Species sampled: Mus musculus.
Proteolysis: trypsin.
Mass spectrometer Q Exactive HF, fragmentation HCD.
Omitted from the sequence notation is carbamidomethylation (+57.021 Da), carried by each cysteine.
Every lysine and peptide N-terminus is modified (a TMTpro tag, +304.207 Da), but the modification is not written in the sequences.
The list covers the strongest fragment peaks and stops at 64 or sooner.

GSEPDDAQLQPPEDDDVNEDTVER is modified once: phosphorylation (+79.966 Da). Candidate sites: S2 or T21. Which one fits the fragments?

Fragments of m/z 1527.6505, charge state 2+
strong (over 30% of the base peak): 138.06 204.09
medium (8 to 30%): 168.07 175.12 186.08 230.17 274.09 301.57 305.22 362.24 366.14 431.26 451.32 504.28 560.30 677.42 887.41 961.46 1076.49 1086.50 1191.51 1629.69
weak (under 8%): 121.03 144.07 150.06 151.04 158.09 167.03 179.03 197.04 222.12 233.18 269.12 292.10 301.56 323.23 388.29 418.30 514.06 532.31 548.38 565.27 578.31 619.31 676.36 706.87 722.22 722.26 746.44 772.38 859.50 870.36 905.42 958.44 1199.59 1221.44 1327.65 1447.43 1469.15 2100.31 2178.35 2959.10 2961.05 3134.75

GS(+79.97)EPDDAQLQPPEDDDVNEDTVER, with S2 as the site. Compatible with y4 at 504.28, y8 at 961.46 and y14 at 1629.69: S2. Not compatible: T21.

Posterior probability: 99%
Fragment matches:
158.09	y1-NH3
175.12	y1
305.22	cleaved tag
362.24	b1
431.26	b2-H3PO4
504.28	y4
560.30	b3-H3PO4
619.31	y5
772.38	b5-H3PO4
870.36	b5
887.41	b6-H3PO4
958.44	b7-H3PO4
961.46	y8
1076.49	y9
1086.50	b8-H3PO4
1191.51	y10
1199.59	b9-H3PO4
1327.65	b10-H3PO4
1629.69	y14